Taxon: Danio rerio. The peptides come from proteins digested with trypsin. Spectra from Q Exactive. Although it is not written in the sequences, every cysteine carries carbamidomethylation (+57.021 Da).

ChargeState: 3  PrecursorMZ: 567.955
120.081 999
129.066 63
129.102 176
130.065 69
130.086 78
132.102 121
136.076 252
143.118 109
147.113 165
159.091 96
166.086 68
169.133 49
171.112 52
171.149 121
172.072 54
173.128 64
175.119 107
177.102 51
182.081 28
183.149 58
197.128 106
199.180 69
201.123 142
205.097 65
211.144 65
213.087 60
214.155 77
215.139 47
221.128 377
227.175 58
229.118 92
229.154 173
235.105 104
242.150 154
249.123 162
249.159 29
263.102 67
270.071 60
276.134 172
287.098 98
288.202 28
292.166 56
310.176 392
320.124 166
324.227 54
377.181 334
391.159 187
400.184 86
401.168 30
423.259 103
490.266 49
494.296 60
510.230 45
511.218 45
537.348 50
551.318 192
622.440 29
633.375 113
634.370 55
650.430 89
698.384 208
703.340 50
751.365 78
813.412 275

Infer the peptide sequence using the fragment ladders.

Charge 3+ and m/z 567.955 put the neutral mass of the precursor at 1700.843 Da.

From the C-terminus, the y series, with water plus one proton (19.018) as its origin:
y1 147.113: +128.095 = K
y2 310.176: +163.063 = Y
y3 423.259: +113.083 = L/I
y4 494.296: +71.037 = A
y5 551.318: +57.022 = G
y6 698.384: +147.066 = F
y7 813.412: +115.028 = D
Last y -> MH+ (whole peptide): 888.44 = residues not identified by this step

From a start of one proton (1.007), the b ions read from the N-terminal end:
b2 249.123: +248.116 = a gap that fits F + T (order open)
b3 377.181: +128.058 = Q
b4 490.266: +113.085 = L/I

b 490.266 plus y 813.412 differs from the neutral mass plus two protons by 399.18 = residues not identified by this step

From these steps alone: [248.116]QL[399.18]DFGALYK. L = Leu or Ile.

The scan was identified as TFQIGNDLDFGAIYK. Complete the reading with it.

248.116: TF, 248.116 by calculation
399.18: GNDL, 399.175 by calculation
Its calculated mass is 1700.841 Da, and the precursor gives 1700.843.

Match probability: 99%
Interpreted peaks: {"imm F": 120.081, "y2": 310.176, "a2": 221.128, "b3": 377.181, "y7": 813.412, "imm Y": 136.076, "y6": 698.384, "y5": 551.318, "internal DFGA": 391.159, "y1-H2O": 129.102, "internal FQ": 276.134, "internal DFG": 320.124, "y1": 147.113, "b2": 249.123, "internal QI": 242.150, "internal DL-CO": 201.123, "internal IG-CO": 143.118, "internal DF-CO": 235.105, "y3": 423.259, "internal GND": 287.098, "internal DL": 229.118, "internal IGND": 400.184, "y1-NH3": 130.086, "internal QI-CO": 214.155, "internal DF": 263.102, "internal FG": 205.097, "internal GA": 129.066, "y4": 494.296, "y2-H2O": 292.166, "internal GN": 172.072, "internal IG": 171.112, "internal FG-CO": 177.102, "b4": 490.266}